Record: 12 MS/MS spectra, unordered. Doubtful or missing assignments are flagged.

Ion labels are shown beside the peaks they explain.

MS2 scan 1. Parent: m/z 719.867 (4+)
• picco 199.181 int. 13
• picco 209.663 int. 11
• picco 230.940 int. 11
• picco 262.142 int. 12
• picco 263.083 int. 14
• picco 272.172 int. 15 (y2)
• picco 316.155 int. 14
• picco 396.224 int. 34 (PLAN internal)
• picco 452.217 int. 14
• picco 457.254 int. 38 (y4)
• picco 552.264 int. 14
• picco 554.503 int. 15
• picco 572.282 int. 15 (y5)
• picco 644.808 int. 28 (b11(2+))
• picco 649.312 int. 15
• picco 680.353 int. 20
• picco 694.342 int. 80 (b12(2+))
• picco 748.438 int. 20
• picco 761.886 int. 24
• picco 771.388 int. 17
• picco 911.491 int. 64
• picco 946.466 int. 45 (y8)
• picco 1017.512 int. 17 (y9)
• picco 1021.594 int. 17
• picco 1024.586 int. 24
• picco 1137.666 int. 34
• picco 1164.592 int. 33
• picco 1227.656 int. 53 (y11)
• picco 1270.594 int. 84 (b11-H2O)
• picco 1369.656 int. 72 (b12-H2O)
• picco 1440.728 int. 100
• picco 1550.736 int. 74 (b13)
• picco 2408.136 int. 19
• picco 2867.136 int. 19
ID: HAVLHNQK[Carbamyl]DDSVYVPLANLFDGQPR 35%

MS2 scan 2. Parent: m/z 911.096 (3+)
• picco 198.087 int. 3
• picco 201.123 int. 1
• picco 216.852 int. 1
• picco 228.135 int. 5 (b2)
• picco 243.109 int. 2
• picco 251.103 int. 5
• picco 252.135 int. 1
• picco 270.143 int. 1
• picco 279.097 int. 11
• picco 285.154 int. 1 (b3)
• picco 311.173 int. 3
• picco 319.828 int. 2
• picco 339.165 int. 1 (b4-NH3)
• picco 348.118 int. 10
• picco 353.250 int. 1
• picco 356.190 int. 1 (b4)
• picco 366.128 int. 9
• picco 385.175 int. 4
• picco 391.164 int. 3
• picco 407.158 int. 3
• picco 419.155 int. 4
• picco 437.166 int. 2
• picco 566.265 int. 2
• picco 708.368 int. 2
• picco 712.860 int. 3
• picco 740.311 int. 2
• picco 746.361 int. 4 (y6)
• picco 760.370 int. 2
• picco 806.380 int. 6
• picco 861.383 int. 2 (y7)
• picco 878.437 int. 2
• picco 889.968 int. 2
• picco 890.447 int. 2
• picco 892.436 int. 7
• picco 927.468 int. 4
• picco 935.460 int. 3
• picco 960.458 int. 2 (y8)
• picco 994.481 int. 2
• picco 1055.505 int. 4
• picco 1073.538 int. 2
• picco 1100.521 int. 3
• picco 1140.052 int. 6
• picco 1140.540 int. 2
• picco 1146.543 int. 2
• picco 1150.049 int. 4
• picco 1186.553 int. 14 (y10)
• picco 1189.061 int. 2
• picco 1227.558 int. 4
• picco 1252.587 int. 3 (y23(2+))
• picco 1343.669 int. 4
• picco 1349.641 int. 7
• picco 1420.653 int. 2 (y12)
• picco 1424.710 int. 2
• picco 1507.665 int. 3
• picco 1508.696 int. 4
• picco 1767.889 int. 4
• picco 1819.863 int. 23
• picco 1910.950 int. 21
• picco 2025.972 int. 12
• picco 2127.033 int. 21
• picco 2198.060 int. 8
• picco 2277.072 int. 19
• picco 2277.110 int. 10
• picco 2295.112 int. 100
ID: INGAVGNYNAHLSAYPEVDWEANAR 90%
Intensity explained: 9%; Protein: Adenylosuccinate lyase (purB, Q9I0K9)

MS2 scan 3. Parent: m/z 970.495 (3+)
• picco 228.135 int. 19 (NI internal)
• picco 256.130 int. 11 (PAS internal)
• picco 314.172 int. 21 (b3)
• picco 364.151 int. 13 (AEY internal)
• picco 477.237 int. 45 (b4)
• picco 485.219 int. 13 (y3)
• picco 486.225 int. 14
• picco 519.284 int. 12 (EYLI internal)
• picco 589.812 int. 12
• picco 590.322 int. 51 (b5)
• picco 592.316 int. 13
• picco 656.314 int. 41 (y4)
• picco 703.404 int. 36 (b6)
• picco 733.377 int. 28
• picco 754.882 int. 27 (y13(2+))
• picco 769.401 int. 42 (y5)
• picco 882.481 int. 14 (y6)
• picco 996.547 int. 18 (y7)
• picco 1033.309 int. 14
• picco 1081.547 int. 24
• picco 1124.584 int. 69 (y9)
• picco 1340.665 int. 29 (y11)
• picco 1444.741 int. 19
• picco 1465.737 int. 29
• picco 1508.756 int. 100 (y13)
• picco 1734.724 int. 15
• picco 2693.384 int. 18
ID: LAEYLIGGVAADDLPASEGANILK[Carbamyl]M[Oxidation]YR 40%

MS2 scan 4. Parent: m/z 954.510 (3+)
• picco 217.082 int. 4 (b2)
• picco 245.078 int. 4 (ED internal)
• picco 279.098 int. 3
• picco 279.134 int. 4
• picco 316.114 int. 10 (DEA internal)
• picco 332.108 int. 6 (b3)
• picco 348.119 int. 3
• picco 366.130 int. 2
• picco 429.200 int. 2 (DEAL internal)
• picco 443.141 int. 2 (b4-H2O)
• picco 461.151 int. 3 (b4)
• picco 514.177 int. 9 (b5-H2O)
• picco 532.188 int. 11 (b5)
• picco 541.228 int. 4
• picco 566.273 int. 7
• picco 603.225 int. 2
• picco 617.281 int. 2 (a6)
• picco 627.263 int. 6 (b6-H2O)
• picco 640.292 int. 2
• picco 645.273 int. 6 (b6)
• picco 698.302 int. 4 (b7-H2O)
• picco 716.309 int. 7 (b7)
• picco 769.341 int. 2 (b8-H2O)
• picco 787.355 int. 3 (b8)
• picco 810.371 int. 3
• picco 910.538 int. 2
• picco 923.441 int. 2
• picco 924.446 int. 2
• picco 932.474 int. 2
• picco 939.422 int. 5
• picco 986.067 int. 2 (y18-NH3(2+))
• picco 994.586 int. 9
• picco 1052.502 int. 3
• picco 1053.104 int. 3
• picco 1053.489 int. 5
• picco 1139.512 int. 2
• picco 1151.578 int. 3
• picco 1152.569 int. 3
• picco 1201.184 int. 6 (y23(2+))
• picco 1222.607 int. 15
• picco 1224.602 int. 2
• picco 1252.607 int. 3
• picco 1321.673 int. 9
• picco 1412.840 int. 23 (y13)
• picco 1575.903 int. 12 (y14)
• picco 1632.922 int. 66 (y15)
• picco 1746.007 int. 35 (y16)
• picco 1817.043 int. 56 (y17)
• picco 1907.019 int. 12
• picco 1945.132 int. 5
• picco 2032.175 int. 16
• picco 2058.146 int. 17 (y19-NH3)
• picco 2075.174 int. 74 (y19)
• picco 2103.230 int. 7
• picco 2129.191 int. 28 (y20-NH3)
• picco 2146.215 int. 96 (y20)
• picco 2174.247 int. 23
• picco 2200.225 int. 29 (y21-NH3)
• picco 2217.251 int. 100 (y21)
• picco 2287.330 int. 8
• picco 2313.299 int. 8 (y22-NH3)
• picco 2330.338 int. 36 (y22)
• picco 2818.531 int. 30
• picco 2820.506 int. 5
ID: SEDEALAASK[Carbamyl]AIGYPLVVRPSYVLGGR 85%
Intensity explained: 76%; Protein: Carbamoyl phosphate synthase large chain (carB, P38100)

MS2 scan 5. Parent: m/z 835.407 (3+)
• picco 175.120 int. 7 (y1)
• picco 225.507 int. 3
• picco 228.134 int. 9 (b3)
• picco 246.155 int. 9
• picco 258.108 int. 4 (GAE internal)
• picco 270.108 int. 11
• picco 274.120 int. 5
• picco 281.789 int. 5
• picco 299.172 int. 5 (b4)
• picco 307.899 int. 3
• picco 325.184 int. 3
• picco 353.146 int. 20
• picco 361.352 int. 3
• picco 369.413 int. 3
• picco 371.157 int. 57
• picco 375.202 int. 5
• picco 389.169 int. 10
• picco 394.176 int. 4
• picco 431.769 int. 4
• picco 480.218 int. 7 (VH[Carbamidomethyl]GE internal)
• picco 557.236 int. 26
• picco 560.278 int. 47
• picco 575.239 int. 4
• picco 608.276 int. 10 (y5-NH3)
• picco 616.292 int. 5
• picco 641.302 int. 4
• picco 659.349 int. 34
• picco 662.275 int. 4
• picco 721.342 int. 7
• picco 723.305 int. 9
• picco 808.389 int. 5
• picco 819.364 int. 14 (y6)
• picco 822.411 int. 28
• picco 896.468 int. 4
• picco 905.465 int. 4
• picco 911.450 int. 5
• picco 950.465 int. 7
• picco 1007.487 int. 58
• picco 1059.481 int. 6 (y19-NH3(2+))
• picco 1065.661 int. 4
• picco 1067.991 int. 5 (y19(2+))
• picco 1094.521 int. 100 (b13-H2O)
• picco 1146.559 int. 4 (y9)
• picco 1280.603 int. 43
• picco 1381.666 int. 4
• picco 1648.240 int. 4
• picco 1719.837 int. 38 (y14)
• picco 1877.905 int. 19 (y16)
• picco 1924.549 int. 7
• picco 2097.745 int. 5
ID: GVAAAGAEGTPTEFVIDVH[Carbamidomethyl]GETYR 25% or GVAAAGAEGTPTEFVIDVHGE[Carbamidomethyl]TYR 15%

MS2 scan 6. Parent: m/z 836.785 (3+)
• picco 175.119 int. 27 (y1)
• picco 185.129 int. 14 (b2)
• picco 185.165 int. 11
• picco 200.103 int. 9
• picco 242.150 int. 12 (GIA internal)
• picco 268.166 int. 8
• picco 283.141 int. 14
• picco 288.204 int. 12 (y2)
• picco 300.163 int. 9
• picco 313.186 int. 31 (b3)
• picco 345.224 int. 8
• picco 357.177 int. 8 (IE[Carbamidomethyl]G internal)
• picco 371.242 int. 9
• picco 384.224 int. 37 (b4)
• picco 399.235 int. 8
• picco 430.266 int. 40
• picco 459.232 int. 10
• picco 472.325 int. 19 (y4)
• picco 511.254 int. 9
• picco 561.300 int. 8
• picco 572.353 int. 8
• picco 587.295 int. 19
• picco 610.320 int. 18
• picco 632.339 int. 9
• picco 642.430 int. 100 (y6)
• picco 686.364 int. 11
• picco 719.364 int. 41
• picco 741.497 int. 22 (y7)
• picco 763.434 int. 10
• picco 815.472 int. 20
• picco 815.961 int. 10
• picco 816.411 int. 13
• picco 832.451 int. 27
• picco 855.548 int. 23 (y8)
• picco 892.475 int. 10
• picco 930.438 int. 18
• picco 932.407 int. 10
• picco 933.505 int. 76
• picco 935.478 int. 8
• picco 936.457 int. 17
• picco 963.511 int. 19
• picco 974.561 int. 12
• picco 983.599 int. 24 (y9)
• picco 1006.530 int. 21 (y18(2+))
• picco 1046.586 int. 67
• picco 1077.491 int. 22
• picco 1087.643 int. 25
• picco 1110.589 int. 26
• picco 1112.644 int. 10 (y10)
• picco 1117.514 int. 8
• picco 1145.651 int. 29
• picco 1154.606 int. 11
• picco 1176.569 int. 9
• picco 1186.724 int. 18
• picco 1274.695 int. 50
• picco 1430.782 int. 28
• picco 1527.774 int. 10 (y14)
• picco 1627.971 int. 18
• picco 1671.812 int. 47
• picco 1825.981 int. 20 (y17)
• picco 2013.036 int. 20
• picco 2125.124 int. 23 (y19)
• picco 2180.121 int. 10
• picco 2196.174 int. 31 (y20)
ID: ALQAIE[Carbamidomethyl]GLKGDNEEQNVGIALLR 55% or ALQAIEGLKGD[Carbamidomethyl]NEEQNVGIALLR 10% or ALQAIEGLKGDNE[Carbamidomethyl]EQNVGIALLR 5%

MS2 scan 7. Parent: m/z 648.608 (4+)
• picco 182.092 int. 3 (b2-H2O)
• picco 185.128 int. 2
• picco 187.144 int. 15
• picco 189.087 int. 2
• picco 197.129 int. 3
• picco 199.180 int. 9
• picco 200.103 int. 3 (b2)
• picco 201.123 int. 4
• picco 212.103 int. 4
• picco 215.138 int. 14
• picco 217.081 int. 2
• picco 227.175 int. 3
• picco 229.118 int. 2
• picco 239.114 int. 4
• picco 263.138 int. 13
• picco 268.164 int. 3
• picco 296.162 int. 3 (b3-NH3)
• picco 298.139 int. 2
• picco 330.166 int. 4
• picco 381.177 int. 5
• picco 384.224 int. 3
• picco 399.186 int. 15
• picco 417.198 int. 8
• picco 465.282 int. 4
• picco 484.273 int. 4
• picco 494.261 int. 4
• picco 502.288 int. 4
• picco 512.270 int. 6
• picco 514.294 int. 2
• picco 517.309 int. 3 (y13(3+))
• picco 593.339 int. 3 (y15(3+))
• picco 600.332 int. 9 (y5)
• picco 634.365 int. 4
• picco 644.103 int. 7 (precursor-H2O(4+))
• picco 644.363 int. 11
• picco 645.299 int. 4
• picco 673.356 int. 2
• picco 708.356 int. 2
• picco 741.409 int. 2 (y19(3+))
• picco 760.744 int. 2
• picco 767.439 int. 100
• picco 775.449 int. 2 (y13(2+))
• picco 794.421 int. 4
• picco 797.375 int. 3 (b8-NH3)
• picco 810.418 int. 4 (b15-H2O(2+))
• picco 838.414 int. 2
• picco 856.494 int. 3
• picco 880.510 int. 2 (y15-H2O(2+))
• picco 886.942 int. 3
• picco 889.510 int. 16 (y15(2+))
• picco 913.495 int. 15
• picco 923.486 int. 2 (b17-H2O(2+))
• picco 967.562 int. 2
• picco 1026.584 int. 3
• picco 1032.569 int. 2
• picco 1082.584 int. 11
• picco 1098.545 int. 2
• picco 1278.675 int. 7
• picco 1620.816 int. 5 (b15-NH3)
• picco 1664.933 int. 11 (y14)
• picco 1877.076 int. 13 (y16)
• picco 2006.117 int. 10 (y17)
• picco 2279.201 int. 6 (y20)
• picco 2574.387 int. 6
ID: QAIGSEEVIDVRPAD[Carbamidomethyl]LIKPELNK 20% or QAIGSEEVIDVRPADLIK[Carbamidomethyl]PELNK 15%

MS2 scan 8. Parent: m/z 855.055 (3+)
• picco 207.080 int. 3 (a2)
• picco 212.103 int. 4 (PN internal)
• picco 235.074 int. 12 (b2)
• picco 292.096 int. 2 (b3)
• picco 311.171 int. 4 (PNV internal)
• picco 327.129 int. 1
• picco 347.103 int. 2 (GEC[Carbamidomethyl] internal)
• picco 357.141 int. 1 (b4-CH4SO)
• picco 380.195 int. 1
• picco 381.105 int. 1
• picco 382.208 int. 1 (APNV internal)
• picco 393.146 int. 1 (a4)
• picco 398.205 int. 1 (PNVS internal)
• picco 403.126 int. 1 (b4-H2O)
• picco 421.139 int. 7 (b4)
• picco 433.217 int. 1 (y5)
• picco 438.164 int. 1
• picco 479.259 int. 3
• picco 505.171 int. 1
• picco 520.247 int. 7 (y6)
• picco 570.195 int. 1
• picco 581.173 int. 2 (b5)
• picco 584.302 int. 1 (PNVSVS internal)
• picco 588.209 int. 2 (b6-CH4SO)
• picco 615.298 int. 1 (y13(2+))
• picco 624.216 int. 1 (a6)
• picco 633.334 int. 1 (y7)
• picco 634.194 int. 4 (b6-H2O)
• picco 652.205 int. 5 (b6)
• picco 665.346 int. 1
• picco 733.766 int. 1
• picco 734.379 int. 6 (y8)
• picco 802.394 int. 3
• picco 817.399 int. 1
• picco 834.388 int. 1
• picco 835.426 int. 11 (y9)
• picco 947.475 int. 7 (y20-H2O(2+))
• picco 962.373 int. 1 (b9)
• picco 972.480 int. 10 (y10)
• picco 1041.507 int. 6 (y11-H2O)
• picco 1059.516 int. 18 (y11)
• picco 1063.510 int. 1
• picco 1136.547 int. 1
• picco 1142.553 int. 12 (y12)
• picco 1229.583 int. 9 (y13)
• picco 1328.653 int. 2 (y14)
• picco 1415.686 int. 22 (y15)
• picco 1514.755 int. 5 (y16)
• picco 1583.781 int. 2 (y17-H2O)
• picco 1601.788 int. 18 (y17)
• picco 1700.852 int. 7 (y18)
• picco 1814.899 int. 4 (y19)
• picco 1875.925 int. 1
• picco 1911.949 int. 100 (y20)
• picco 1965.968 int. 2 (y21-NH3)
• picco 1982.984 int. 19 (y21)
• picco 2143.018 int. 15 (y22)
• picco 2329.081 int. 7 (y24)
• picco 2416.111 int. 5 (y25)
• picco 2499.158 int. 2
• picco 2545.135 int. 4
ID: M[Oxidation]SGEC[Carbamidomethyl]APNVSVSVST[Dehydrated]SHTTISGGGSR 65% or M[Oxidation]SGEC[Carbamidomethyl]APNVSVSVSTS[Dehydrated]HTTISGGGSR 20%
Protein: Keratin, type II cytoskeletal 1 (KRT1, P04264)

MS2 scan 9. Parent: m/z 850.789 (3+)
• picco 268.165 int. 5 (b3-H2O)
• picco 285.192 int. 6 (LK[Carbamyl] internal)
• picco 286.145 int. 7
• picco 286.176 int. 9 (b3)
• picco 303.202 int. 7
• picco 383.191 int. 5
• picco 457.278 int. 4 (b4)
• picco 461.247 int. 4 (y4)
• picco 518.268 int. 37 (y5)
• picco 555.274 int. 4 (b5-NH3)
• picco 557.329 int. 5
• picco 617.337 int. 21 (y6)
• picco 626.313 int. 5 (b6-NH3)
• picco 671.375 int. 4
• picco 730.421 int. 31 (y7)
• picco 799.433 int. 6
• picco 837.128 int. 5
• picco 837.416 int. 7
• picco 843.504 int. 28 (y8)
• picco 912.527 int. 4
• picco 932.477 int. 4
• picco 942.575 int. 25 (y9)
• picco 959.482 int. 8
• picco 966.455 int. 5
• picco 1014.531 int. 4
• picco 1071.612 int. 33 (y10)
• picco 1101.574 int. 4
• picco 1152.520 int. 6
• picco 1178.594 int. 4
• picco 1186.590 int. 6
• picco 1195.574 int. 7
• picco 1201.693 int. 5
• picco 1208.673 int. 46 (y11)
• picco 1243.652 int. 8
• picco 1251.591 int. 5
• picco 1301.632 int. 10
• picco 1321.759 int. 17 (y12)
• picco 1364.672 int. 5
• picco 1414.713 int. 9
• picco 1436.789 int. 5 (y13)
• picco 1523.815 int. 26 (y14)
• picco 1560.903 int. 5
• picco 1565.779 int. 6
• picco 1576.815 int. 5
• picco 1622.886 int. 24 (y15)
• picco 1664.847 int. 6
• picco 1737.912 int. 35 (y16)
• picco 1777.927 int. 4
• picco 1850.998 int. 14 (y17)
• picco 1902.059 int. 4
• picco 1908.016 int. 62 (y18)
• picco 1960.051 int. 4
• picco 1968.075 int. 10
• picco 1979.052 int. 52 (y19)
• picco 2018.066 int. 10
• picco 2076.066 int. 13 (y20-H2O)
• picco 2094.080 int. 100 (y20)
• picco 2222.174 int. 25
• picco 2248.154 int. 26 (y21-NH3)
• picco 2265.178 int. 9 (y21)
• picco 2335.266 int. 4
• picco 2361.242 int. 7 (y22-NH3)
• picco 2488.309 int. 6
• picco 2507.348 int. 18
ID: TALK[Carbamyl]DAGLDVSDIHEVILVGGQTR 90%
Intensity explained: 72%; Protein: Chaperone protein DnaK (dnaK, Q9HV43)

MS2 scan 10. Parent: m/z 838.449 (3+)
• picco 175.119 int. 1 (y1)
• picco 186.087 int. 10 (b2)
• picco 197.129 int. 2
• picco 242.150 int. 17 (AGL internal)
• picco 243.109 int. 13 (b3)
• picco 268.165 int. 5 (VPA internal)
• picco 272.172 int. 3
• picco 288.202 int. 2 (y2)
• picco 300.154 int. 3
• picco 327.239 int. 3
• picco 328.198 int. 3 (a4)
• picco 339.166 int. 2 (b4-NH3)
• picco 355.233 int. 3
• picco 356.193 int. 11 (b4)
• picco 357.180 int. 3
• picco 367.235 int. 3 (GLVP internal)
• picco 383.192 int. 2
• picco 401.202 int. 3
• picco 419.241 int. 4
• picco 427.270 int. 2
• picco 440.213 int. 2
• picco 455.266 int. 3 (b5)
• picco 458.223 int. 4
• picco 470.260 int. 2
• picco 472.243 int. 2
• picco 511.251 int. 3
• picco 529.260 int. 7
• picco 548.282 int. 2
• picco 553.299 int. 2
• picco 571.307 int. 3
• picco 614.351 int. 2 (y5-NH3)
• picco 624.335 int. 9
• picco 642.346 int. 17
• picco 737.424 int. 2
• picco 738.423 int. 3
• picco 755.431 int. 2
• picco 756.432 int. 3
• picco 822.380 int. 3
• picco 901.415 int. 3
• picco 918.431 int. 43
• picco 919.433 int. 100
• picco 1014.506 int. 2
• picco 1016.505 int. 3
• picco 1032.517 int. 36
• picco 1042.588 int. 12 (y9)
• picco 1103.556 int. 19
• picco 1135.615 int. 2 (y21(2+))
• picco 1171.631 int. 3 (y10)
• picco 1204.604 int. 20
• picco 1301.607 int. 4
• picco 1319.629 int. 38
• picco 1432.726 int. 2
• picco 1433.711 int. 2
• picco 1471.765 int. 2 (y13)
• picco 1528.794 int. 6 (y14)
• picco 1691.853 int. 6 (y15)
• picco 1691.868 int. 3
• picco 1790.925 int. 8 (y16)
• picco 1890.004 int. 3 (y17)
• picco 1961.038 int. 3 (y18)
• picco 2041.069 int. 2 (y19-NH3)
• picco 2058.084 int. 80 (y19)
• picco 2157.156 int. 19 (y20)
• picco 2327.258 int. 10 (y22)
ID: NAGLVPAVVYGGDKEPQSVTLELR selected as M+1 85%
Intensity explained: 38%; Protein: Large ribosomal subunit protein bL25 (rplY, Q9HVC4)

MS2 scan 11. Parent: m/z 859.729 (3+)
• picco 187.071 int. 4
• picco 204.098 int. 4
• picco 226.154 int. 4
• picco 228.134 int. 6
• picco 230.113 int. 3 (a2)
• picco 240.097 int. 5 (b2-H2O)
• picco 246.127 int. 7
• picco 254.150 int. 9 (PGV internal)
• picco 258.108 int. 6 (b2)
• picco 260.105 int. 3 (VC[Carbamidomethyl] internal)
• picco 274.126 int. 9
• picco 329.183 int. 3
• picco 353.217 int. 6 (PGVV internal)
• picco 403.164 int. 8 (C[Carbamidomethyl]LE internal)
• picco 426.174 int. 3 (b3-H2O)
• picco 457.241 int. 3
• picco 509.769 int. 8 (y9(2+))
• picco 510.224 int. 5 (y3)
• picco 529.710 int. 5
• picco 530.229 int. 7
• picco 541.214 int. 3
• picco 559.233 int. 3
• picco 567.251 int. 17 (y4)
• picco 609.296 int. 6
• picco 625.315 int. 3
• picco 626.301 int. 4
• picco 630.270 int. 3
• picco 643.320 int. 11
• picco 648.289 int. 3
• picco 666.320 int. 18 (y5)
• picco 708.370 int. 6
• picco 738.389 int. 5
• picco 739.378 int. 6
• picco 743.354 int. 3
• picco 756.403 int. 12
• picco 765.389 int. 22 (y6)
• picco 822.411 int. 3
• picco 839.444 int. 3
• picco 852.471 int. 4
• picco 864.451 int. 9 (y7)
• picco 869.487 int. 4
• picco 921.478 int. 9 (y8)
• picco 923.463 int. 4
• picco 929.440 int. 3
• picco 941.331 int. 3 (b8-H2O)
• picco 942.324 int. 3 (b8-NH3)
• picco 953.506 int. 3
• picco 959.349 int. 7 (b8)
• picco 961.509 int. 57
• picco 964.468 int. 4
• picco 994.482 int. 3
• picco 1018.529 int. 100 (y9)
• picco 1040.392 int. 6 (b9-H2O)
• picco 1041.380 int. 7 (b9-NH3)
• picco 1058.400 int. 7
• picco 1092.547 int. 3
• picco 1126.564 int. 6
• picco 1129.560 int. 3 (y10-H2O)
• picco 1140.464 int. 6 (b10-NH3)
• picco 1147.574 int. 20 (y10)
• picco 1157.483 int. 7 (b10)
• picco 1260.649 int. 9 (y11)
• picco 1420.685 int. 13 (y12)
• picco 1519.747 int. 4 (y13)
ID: EQWDDGNNVVC[Carbamidomethyl]LEPGVVVGYD[Carbamidomethyl]R 70%

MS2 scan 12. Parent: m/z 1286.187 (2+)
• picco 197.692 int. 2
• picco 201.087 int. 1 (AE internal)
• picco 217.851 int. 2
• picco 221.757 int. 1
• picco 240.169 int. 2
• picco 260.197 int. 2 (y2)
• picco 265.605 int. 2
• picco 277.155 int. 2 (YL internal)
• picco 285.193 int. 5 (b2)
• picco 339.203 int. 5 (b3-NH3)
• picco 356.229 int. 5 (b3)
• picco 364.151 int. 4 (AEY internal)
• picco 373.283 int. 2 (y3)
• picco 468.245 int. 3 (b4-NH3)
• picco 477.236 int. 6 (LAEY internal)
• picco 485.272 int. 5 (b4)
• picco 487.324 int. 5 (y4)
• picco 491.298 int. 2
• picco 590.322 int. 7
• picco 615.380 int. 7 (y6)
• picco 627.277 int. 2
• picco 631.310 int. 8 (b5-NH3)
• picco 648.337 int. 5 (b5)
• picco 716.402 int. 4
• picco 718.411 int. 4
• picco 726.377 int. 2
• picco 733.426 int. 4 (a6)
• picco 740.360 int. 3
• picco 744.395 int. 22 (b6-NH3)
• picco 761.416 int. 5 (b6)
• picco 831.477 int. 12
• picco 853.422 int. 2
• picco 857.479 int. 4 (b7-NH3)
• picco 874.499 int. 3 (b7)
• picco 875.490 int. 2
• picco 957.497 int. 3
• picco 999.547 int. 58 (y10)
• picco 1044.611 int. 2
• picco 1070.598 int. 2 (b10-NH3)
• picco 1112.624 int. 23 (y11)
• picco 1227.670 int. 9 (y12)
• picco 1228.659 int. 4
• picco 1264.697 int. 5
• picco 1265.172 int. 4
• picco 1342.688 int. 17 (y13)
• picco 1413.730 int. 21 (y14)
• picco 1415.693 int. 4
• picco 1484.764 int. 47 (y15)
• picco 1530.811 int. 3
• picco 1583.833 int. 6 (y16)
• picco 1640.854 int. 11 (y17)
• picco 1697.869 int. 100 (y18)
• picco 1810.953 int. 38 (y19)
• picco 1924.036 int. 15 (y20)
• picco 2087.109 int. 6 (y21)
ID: K[Carbamyl]LAEYLIGGVAADDLPASEGANILK 85%
Intensity explained: 86%; Protein: Arginine deiminase (arcA, P13981)

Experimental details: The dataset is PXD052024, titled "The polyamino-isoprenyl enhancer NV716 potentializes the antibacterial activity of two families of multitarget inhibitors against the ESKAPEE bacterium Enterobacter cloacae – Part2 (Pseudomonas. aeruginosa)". Origin (species): Pseudomonas aeruginosa BWHPSA046. Target proteins of the cyclophostin/cyclipostin analog inhibitor probe CyC32yne were captured from a total lysate of Pseudomonas aeruginosa PAO1 by click-chemistry activity-based protein profiling. Probe-treated lysate was compared with a DMSO control lysate by label-free proteomics. The protein sample was treated with trypsin for digestion. The instrument was Q Exactive Plus. Fragment m/z values are singly charged equivalents where a charge could be assigned, and as recorded otherwise.